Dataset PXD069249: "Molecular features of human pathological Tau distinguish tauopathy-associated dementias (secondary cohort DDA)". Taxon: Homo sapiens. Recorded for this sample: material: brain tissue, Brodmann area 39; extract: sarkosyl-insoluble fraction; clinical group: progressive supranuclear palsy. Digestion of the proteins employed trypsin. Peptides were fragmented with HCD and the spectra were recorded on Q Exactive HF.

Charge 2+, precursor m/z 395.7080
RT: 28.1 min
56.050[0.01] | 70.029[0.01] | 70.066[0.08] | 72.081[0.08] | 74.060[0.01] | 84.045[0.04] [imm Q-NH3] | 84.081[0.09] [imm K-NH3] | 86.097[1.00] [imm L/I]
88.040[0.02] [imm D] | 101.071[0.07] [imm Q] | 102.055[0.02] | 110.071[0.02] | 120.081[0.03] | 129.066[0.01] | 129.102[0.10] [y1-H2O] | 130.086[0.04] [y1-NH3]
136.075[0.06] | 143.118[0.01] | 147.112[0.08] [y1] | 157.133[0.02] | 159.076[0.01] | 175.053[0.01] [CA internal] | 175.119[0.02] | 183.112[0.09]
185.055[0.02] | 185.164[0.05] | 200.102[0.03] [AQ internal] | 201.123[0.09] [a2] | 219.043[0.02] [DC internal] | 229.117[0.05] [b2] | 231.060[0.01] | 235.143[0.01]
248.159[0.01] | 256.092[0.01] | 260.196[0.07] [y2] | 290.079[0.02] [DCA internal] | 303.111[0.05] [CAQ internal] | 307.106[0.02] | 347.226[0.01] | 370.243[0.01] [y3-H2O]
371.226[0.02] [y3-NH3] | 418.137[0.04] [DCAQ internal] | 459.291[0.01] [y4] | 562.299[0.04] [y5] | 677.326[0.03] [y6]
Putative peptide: LDCAQLK, secure, 99%
Elemental formula: C33H59N9O11S
Theoretical neutral mass: 789.4055 Da
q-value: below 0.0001
Order not shown by the fragments: A4-Q5